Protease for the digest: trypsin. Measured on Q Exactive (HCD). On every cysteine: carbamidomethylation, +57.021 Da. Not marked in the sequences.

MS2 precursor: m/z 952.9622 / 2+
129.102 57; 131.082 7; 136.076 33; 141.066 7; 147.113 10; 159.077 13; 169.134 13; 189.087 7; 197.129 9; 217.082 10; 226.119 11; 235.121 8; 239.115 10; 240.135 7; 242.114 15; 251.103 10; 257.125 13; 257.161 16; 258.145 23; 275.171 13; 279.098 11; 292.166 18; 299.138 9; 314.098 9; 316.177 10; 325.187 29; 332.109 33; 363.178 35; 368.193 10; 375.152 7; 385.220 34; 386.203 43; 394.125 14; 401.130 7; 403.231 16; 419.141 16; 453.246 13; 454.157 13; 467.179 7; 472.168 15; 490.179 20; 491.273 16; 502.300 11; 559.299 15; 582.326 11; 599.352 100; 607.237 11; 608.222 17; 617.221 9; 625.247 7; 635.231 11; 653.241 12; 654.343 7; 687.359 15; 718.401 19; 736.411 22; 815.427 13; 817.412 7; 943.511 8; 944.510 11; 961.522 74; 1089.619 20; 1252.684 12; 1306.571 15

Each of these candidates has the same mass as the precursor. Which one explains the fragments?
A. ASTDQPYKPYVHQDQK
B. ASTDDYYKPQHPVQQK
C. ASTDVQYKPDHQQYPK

B: ASTDDYYKPQHPVQQK.

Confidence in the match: near certain
Matched peaks: 147.113: y1, 275.171: y2, 403.231: y3, 502.300: y4, 599.352: y5, 736.411: y6, 961.522: y8, 1089.619: y9, 1252.684: y10, 159.077: b2, 375.152: b4, 490.179: b5, 653.241: b6, 1306.571: b11, 129.102: y1-H2O, 257.161: y2-H2O, 258.145: y2-NH3, 385.220: y3-H2O, 386.203: y3-NH3, 582.326: y5-NH3, 141.066: b2-H2O, 242.114: b3-H2O, 472.168: b5-H2O, 635.231: b6-H2O, 131.082: a2, 625.247: a6, 169.134: internal PV-CO, 189.087: internal ST, 197.129: internal PV, 217.082: internal TD, 226.119: internal PQ, 235.121: internal HP, 251.103: internal DY-CO, 257.125: internal QQ, 279.098: internal DY, 292.166: internal YK, 314.098: internal TDD-H2O, 325.187: internal PVQ, 332.109: internal TDD, 363.178: internal PQH, 394.125: internal DDY, 419.141: internal STDD, 453.246: internal PVQQ, 491.273: internal KPQH, 559.299: internal PQHPV, 687.359: internal PQHPVQ, 136.076: immonium Y